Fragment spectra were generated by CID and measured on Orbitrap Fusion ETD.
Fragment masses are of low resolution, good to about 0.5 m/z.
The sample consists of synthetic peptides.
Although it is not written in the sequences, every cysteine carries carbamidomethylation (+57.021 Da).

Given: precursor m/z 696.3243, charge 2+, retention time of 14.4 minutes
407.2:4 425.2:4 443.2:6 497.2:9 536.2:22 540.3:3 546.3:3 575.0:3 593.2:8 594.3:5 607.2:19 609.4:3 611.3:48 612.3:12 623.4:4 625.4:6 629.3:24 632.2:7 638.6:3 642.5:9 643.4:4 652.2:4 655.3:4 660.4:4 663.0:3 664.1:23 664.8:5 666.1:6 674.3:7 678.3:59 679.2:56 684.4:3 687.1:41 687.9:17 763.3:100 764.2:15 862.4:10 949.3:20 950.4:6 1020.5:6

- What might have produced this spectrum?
  AATQASVPDDSSSR [99%]

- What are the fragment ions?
  b5-H2O (425.2), b5 (443.2), y11 2+ (575.0), b7-H2O (611.3), y12 2+ (625.4), b7 (629.3), precursor-H2O 2+ (687.1), y7 (763.3), y7 iso1 (764.2), y8 (862.4), y9 (949.3), y9 iso1 (950.4), y10 (1020.5)